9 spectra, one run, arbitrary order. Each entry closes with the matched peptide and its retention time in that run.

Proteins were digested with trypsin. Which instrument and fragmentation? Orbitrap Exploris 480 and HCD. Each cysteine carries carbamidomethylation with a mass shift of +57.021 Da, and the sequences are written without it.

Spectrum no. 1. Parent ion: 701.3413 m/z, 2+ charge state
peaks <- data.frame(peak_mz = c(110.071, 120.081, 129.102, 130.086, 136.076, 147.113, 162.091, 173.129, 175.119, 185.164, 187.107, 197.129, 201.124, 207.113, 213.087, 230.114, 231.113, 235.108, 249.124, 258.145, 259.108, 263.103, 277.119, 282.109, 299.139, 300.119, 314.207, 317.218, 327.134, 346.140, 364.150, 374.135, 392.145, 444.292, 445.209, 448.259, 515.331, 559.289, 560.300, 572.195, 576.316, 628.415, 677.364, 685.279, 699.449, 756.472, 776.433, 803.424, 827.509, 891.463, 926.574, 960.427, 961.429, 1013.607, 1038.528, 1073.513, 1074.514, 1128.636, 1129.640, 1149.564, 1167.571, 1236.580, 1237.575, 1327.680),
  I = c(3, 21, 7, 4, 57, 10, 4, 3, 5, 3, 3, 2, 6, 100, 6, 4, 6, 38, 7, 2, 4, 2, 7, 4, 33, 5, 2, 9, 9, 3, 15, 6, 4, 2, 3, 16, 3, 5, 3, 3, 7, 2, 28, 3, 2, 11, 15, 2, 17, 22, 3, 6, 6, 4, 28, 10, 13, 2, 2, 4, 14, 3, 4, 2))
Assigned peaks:
immonium F 120.081
y(1)-H2O 129.102
y(1)-NH3 130.086
y(1) 147.113
internal VT-CO 173.129
internal VT 201.124
a(2) 207.113
internal TQ 230.114
b(2) 235.108
internal FE-CO 249.124
internal FE-H2O 259.108
internal FD 263.103
internal FE 277.119
y(3) 317.218
b(3)-H2O 346.140
b(3) 364.150
internal EFD-H2O 374.135
internal EFD 392.145
y(4) 448.259
y(5)-NH3 559.289
y(5) 576.316
y(6) 677.364
y(7) 776.433
y(8) 891.463
y(9) 1038.528
y(10)-H2O 1149.564
y(10) 1167.571
Likeliest peptide: SFEFDVTQMGLK, confident
RT: 67.3 min

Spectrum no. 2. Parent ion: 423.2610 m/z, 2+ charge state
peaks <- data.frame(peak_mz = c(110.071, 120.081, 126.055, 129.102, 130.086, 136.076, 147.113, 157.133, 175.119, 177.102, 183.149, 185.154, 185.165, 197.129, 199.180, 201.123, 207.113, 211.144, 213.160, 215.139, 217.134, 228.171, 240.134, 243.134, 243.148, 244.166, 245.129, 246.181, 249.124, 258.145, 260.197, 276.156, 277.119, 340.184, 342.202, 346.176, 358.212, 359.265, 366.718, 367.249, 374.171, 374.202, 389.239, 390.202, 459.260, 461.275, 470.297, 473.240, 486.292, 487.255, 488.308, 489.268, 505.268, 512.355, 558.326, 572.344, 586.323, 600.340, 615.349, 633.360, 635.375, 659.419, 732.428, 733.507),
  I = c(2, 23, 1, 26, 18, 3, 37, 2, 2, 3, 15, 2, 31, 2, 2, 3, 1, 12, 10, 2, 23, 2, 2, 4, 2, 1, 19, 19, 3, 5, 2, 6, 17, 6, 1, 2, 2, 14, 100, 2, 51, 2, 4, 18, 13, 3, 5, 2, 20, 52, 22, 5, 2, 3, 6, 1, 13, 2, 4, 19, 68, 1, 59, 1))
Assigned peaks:
immonium F 120.081
y(1)-H2O 129.102
y(1)-NH3 130.086
y(1) 147.113
a(2) 183.149
internal IV-CO 185.165
b(2) 211.144
internal IV 213.160
internal EI-CO 215.139
internal PF-CO 217.134
y(2)-H2O 228.171
internal EI 243.134
internal PF 245.129
y(2) 246.181
internal FE-CO 249.124
internal FE 277.119
internal EIV 342.202
b(3) 358.212
y(3) 359.265
y(6)++ 366.718
internal PFE 374.171
internal FEI 390.202
a(4) 459.260
y(4)-H2O 470.297
b(4) 487.255
y(4) 488.308
internal FEIV 489.268
a(5) 572.344
internal PFEIV 586.323
b(5) 600.340
y(5) 635.375
y(6) 732.428
Likeliest peptide: LPFEIVK, confident
RT: 60.5 min

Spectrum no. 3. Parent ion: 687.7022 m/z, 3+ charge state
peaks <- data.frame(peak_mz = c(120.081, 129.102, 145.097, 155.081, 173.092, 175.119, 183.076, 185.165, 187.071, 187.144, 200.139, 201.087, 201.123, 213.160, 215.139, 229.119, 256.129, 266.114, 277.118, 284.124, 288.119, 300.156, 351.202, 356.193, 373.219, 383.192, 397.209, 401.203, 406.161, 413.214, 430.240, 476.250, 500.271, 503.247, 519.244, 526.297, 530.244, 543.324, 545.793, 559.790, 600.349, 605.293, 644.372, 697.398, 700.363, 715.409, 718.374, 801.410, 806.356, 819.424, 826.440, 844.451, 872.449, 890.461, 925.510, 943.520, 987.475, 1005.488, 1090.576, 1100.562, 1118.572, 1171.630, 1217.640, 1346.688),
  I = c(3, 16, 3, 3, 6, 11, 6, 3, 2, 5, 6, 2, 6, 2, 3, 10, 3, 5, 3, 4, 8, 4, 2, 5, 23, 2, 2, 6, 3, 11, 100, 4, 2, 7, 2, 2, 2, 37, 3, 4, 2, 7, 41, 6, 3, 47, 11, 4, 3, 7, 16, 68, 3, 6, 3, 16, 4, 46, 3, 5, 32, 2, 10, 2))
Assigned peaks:
immonium F 120.081
internal TA-CO 145.097
internal GP 155.081
internal TA 173.092
y(1) 175.119
internal EA-H2O 183.076
internal LV-CO 185.165
internal AD 187.071
internal LT-CO 187.144
b(2) 200.139
internal EA 201.087
internal DL-CO 201.123
internal LV 213.160
internal LT 215.139
internal DL 229.119
internal GPT 256.129
internal FE 277.118
internal TAD 288.119
internal ADL 300.156
y(3)-NH3 356.193
y(3) 373.219
internal LTAD 401.203
internal FEE 406.161
y(4)-NH3 413.214
y(4) 430.240
b(4) 476.250
b(9)++ 503.247
internal FEEL 519.244
y(5)-NH3 526.297
y(5) 543.324
b(10)++ 559.790
b(5) 605.293
y(6) 644.372
y(7)-H2O 697.398
b(6)-H2O 700.363
y(7) 715.409
b(6) 718.374
b(7)-H2O 801.410
b(7) 819.424
y(8)-H2O 826.440
y(8) 844.451
b(8)-H2O 872.449
b(8) 890.461
y(9)-H2O 925.510
y(9) 943.520
b(9)-H2O 987.475
b(9) 1005.488
a(10) 1090.576
b(10)-H2O 1100.562
b(10) 1118.572
y(11) 1171.630
b(11) 1217.640
b(12) 1346.688
Likeliest peptide: AKFEELTADLVEATLGPTR, confident
RT: 71.9 min

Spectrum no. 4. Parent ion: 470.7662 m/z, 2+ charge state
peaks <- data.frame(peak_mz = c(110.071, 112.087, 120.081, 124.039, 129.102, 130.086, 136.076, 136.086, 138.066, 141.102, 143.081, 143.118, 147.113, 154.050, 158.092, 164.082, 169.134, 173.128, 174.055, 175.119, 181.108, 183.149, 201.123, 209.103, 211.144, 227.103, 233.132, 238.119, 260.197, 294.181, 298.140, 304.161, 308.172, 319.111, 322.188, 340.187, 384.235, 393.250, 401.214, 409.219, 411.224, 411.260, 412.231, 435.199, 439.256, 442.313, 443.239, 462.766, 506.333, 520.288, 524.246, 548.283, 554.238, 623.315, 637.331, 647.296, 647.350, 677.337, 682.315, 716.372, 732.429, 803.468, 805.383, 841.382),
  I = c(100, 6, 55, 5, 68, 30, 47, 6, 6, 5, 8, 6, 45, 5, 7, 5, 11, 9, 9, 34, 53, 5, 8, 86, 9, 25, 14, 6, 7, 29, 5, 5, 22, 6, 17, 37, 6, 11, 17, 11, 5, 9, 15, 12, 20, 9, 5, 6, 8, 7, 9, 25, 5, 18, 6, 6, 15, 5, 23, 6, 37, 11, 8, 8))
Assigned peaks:
immonium H 110.071
immonium F 120.081
y(1)-H2O 129.102
y(1)-NH3 130.086
y(1) 147.113
a(2) 181.108
b(2) 209.103
internal PE 227.103
y(2) 294.181
internal APE 298.140
internal PEI 340.187
y(3) 393.250
internal APEI 411.224
b(4) 435.199
internal PEIV 439.256
y(4) 506.333
a(5) 520.288
b(5) 548.283
b(6) 647.350
y(6) 732.429
y(7) 803.468
Likeliest peptide: HAPEIVFK, confident
RT: 48.1 min

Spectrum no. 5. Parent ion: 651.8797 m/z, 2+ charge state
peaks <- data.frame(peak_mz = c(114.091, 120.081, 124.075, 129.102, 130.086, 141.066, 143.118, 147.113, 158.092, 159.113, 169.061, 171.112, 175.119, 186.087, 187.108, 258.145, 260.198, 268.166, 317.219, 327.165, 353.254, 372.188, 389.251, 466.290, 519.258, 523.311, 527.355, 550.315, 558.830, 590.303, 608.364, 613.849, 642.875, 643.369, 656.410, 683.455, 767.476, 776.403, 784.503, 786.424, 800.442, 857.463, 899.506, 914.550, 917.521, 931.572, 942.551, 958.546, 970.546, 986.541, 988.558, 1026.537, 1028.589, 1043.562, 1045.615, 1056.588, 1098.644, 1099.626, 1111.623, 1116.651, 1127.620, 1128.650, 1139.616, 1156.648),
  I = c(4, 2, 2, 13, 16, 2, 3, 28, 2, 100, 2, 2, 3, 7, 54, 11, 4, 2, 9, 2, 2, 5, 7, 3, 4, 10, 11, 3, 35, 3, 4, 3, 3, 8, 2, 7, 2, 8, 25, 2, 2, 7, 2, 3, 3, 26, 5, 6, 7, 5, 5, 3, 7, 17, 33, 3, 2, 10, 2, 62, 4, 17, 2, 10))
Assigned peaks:
immonium F 120.081
y(1)-H2O 129.102
y(1)-NH3 130.086
internal VA-CO 143.118
y(1) 147.113
internal AN-CO 158.092
a(2) 159.113
internal VA 171.112
internal AN 186.087
b(2) 187.108
b(3) 258.145
y(2) 260.198
internal PLG 268.166
y(3) 317.219
b(4) 372.188
y(8)++ 466.290
b(5) 519.258
y(9)++ 523.311
y(5) 527.355
y(10)-NH3++ 550.315
y(10)++ 558.830
y(11)++ 608.364
parent-H2O++ 642.875
parent-NH3++ 643.369
y(6) 683.455
y(7)-NH3 767.476
b(7) 776.403
y(7) 784.503
y(8)-NH3 914.550
y(8) 931.572
a(9) 958.546
b(9) 986.541
b(10)-NH3 1026.537
y(9)-NH3 1028.589
b(10) 1043.562
y(9) 1045.615
y(10)-H2O 1098.644
y(10)-NH3 1099.626
y(10) 1116.651
a(11) 1128.650
b(11)-NH3 1139.616
b(11) 1156.648
Likeliest peptide: SVANFTRPLGIK, confident
RT: 54.2 min

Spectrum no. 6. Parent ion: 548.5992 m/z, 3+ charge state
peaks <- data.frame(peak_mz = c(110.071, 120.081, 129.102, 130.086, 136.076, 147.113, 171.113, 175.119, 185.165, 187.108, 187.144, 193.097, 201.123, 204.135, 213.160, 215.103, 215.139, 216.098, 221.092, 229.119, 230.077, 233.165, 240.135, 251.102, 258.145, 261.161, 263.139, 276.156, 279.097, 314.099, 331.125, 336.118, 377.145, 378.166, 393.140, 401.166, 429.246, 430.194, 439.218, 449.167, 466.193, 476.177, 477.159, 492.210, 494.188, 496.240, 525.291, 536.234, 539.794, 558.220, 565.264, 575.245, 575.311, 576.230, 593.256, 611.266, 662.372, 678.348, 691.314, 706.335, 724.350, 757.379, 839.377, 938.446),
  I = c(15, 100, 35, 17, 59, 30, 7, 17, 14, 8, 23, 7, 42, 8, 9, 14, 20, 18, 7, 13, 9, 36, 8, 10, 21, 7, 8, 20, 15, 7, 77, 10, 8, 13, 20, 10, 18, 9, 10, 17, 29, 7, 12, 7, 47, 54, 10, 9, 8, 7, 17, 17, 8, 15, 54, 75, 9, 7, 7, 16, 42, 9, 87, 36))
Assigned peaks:
y(1)-H2O 129.102
y(1)-NH3 130.086
immonium Y 136.076
y(1) 147.113
internal VI-CO 185.165
internal VD-CO 187.108
internal GY-CO 193.097
internal DI-CO 201.123
internal VI 213.160
internal VD 215.103
b(2) 216.098
internal GY 221.092
internal DI 229.119
internal ND 230.077
internal DY-CO 251.102
y(2)-H2O 258.145
internal YV 263.139
y(2) 276.156
internal DY 279.097
b(3)-NH3 314.099
b(3) 331.125
internal DGY 336.118
internal DYV 378.166
internal NDY 393.140
internal DIDG 401.166
y(3) 439.218
a(4) 466.193
b(4)-H2O 476.177
b(4)-NH3 477.159
internal NDYV 492.210
b(4) 494.188
y(4) 496.240
a(5) 565.264
b(5)-H2O 575.245
b(5)-NH3 576.230
b(5) 593.256
y(5) 611.266
a(6) 678.348
b(6) 706.335
y(6) 724.350
y(7) 839.377
y(8) 938.446
Likeliest peptide: TNDYVIVDIDGYEK, confident
RT: 62.2 min

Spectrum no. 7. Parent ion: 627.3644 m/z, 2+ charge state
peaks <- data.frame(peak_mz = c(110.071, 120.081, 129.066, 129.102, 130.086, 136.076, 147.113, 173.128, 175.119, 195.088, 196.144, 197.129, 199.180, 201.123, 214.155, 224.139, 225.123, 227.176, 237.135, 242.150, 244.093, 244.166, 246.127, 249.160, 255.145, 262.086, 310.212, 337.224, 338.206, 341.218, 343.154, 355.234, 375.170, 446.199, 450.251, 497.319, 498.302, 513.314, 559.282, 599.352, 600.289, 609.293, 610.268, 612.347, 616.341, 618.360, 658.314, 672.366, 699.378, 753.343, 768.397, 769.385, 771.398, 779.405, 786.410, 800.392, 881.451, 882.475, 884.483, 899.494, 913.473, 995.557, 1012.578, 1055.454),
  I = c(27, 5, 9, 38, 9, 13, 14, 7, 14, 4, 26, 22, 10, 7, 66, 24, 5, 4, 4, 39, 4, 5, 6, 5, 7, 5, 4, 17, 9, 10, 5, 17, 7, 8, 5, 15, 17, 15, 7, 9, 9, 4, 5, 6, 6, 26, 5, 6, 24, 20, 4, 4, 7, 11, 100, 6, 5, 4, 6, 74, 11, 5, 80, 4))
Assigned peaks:
y(1)-H2O 129.102
y(1)-NH3 130.086
y(1) 147.113
internal IS-CO 173.128
internal II-CO 199.180
internal IS 201.123
a(2) 214.155
b(2)-H2O 224.139
b(2)-NH3 225.123
internal II 227.176
b(2) 242.150
y(2) 244.166
b(3)-H2O 337.224
b(3)-NH3 338.206
y(3) 341.218
b(3) 355.234
internal SSDR 446.199
y(8)++ 450.251
y(4) 497.319
y(5) 612.347
parent-H2O++ 618.360
y(6) 699.378
y(7)-H2O 768.397
y(7)-NH3 769.385
y(7) 786.410
y(8)-NH3 882.475
y(8) 899.494
y(9)-NH3 995.557
y(9) 1012.578
Likeliest peptide: QIIISSDRPPK, confident
RT: 44.3 min

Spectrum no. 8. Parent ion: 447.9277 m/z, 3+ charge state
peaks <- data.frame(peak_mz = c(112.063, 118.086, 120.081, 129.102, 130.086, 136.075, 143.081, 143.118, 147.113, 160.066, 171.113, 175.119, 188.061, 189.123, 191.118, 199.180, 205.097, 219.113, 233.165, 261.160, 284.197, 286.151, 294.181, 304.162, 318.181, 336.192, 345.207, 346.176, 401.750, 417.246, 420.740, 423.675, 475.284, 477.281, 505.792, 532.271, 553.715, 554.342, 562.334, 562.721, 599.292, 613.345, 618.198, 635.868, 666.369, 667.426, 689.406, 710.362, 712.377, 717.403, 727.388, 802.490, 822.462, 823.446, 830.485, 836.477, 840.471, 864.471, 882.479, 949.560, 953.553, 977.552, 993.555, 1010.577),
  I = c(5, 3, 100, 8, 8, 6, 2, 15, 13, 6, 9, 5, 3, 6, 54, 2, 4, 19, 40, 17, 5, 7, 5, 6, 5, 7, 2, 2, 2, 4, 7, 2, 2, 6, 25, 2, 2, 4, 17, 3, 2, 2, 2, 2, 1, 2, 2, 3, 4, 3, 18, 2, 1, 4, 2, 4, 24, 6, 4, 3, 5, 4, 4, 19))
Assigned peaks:
immonium F 120.081
y(1)-H2O 129.102
y(1)-NH3 130.086
immonium Y 136.075
internal LG-CO 143.118
y(1) 147.113
internal LG 171.113
a(2) 191.118
b(2) 219.113
internal FL-CO 233.165
internal FL 261.160
internal LGL 284.197
y(2) 294.181
internal FLG 318.181
y(6)++ 420.740
y(7)++ 477.281
y(8)++ 505.792
y(9)++ 562.334
y(4) 613.345
y(10)++ 635.868
y(5)-NH3 710.362
y(5) 727.388
y(6)-NH3 823.446
y(6) 840.471
y(7) 953.553
y(8)-NH3 993.555
y(8) 1010.577
Likeliest peptide: AFLGLLNRYFK, confident
RT: 69.0 min

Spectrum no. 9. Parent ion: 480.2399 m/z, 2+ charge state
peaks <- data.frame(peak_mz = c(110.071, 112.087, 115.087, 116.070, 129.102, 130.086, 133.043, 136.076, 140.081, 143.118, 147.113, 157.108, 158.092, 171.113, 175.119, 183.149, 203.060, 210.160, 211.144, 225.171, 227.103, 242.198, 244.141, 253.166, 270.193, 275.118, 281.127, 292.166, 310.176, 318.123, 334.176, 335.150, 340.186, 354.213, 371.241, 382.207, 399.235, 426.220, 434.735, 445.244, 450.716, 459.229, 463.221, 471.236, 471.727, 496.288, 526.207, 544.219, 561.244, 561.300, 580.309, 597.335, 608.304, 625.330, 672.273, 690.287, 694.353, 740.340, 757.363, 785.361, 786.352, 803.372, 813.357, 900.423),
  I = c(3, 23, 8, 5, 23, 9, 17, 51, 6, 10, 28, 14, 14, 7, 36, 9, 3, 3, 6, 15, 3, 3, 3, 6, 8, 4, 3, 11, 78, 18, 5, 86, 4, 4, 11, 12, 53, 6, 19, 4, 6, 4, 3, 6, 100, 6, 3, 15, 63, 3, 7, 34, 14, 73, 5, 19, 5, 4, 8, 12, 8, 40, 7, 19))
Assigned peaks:
immonium R-NH3 112.087
immonium C(cam) 133.043
y(1)-H2O 157.108
y(1)-NH3 158.092
y(1) 175.119
internal EP 227.103
a(2) 242.198
b(2)-NH3 253.166
b(2) 270.193
y(4)++ 281.127
y(2)-NH3 318.123
y(2) 335.150
internal LEP 340.186
a(3) 371.241
b(3)-NH3 382.207
b(3) 399.235
parent-H2O++ 471.236
parent-NH3++ 471.727
b(4) 496.288
y(4)-NH3 544.219
y(4) 561.244
a(5) 597.335
b(5)-NH3 608.304
b(5) 625.330
y(5)-H2O 672.273
y(5) 690.287
a(6) 757.363
b(6) 785.361
y(6)-NH3 786.352
y(6) 803.372
Likeliest peptide: RLEPECR, confident
RT: 31.1 min